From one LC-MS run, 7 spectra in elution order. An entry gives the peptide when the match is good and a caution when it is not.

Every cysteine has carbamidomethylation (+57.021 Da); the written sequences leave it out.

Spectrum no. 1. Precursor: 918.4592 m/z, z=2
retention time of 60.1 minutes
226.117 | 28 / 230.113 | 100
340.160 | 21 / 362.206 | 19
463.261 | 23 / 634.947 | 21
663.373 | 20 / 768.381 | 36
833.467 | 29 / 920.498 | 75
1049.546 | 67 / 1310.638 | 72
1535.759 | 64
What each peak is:
362.206 → y3
663.373 → y6
833.467 → y8
920.498 → y9
1049.546 → y10
1310.638 → y12
1535.759 → y14
768.381 → y14 2+
230.113 → b2
226.117 → int. PQ
340.160 → int. PQN
Call: TQAPQNFESGLSLTSQK
Est. probability: 0.99
Close rivals: none
From protein: Uncharacterized protein (IGS65_004135, A0AAX1K4L5); Position in protein: 10-26; Measured neutral mass: 1834.904 Da

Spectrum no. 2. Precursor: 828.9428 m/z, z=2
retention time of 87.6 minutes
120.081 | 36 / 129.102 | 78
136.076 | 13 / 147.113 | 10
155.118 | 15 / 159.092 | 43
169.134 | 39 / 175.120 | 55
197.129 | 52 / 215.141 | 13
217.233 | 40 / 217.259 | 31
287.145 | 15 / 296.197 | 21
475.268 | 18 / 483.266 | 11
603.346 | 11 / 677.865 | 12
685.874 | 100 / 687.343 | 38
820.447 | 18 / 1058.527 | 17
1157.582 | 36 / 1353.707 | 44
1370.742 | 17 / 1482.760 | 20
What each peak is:
175.120 → y1
1370.742 → y12
685.874 → y12 2+
287.145 → b2
483.266 → b4
1353.707 → b12
1482.760 → b13
687.343 → y6-H2O
1058.527 → y9-NH3
1157.582 → y10-NH3
169.134 → int. PV-CO
197.129 → int. PV
296.197 → int. PVV
Call: [Acetyl]-MIPVVIEQTSRGER
Est. probability: 0.90
Close rivals: none
From protein: ATP-dependent Clp protease proteolytic subunit (clpP, Q8DST7); Position in protein: 1-14; Measured neutral mass: 1655.871 Da

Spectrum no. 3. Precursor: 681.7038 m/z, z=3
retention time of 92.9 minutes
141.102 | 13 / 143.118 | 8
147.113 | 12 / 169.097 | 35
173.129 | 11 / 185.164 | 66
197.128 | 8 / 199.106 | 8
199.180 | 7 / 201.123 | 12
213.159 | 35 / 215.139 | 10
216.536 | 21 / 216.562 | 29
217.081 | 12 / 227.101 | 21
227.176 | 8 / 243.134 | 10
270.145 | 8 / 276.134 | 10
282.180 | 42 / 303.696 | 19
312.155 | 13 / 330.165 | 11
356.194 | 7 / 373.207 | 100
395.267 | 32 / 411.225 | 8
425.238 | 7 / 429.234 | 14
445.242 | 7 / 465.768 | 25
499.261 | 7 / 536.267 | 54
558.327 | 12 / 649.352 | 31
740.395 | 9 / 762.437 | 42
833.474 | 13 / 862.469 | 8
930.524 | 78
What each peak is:
147.113 → y1
373.207 → y3
536.267 → y4
649.352 → y5
762.437 → y6
833.474 → y7
930.524 → y8
465.768 → y8 2+
213.159 → b2
429.234 → b4
411.225 → b4-H2O
185.164 → a2
141.102 → int. PA-CO
169.097 → int. PA
173.129 → int. SL-CO
199.106 → int. PE-CO
199.180 → int. IL-CO
201.123 → int. SL
215.139 → int. IE-CO
217.081 → int. ES
227.101 → int. PE
227.176 → int. IL
243.134 → int. IE
282.180 → int. PAI
312.155 → int. IES-H2O
330.165 → int. IES
356.194 → int. LGGQ
395.267 → int. PAIL
558.327 → int. PAILY
Call: VIESLSELGGQPAILYPEK
Est. probability: 0.99
Close rivals: none
From protein: Ferredoxin--NADP reductase (SMU_869, Q8DUN5); Position in protein: 40-58; Measured neutral mass: 2042.090 Da

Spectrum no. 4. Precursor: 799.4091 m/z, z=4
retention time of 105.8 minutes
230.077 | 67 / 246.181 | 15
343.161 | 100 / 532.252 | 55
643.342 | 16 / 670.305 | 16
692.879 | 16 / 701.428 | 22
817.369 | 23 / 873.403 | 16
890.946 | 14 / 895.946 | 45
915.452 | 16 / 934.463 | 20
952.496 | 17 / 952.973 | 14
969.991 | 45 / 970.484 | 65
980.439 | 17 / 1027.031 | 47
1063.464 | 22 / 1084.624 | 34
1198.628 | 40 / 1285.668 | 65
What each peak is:
246.181 → y2
1198.628 → y10
1285.668 → y11
643.342 → y11 2+
692.879 → y12 2+
895.946 → y16 2+
952.496 → y17 2+
670.305 → b6
817.369 → b7
980.439 → b8
1063.464 → b9-H2O
343.161 → int. VDQ
Call: TPEVDQFYTPLLSSTMVSDELERPNVVK
Est. probability: 0.90
Close rivals: none
From protein: Levansucrase (ftf, P11701); Position in protein: 478-505; Measured neutral mass: 3193.607 Da

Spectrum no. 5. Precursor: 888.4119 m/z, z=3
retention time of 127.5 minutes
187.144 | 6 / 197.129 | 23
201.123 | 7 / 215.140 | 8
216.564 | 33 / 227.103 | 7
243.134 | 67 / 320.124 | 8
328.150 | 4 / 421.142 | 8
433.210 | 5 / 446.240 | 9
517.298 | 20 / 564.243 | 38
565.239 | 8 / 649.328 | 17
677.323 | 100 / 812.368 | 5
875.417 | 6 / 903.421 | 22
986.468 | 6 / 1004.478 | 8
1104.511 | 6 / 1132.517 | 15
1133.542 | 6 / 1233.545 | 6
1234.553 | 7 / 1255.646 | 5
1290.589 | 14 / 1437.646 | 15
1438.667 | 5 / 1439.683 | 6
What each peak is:
564.243 → b4
677.323 → b5
903.421 → b7
1004.478 → b8
1132.517 → b9
1290.589 → b11
1437.646 → b12
243.134 → y2-H2O
986.468 → b8-H2O
649.328 → a5
227.103 → int. PE
320.124 → int. FGD
328.150 → int. PET
433.210 → int. DLFG
Call: RDYELPETQTGFSM[Oxidation]ADLFGDIEL
Est. probability: 0.90
Close rivals: none
From protein: 30S ribosomal protein S1 (rpsA, A0AAX1K3H4); Position in protein: 377-399; Measured neutral mass: 2662.214 Da

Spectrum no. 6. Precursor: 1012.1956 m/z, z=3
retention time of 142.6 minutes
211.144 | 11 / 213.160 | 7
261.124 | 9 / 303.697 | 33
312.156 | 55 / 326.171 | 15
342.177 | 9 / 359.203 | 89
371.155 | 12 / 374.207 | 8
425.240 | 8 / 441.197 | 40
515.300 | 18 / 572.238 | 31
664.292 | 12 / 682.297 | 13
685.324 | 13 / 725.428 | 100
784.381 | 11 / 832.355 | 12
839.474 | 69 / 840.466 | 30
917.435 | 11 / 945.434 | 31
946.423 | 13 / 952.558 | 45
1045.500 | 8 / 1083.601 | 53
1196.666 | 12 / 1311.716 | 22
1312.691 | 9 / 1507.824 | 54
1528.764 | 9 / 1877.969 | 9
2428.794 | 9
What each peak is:
359.203 → y3
515.300 → y5
725.428 → y7
839.474 → y8
952.558 → y9
1083.601 → y10
1196.666 → y11
1311.716 → y12
1507.824 → y14
1877.969 → y18
213.160 → b2
784.381 → b7
342.177 → y3-NH3
211.144 → int. LP
261.124 → int. PY
312.156 → int. PVD
326.171 → int. PVE
371.155 → int. PDGT
374.207 → int. PYL
425.240 → int. VPVE
441.197 → int. PVED
572.238 → int. PVEDM
Call: IVPVEDMPYLPDGTPVDIMLNPLGVPSR
Est. probability: 0.90
Close rivals: none
From protein: DNA-directed RNA polymerase subunit beta (rpoB, Q8DS46); Position in protein: 934-961; Measured neutral mass: 3033.565 Da

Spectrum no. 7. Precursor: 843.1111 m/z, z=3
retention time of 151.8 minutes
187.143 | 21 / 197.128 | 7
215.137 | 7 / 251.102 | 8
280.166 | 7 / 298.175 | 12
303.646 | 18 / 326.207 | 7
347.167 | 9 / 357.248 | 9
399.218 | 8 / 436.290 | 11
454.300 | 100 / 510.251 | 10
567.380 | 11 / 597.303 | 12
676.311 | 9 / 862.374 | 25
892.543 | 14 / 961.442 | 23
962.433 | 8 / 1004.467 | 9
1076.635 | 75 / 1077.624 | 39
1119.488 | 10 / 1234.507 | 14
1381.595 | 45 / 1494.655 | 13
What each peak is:
357.248 → y3
454.300 → y4
567.380 → y5
892.543 → y8
1076.635 → y10
676.311 → b6
862.374 → b8
961.442 → b9
436.290 → y4-H2O
280.166 → int. LPS-H2O
298.175 → int. LPS
510.251 → int. PSPLD
Call: GVQM[Oxidation]MLDAVVDYLPSPLDIPPIK
Est. probability: 0.50
Close rivals: GVQMM[Oxidation]LDAVVDYLPSPLDIPPIK (0.35)
From protein: Elongation factor G (fusA, Q8DVV4); Position in protein: 266-288; Measured neutral mass: 2526.311 Da
Probably co-isolated: LTTLDYAEQIFDDFMELHGDR (3+, m/z 843.72): b2 215.137, y3 347.167, y5 597.303, y9 1119.488, y10 1234.507, y12 1494.655

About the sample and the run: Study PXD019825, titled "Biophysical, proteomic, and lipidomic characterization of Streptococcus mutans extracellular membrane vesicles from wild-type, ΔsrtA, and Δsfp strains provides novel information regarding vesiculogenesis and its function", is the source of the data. Sample source (organism): Streptococcus mutans serotype C. Sample details: material: cytoplasmic membrane; medium: Terleckyj defined medium; genotype: srtA deletion. Enzyme used for proteolysis: trypsin. Mass spectrometer used: Q Exactive HF.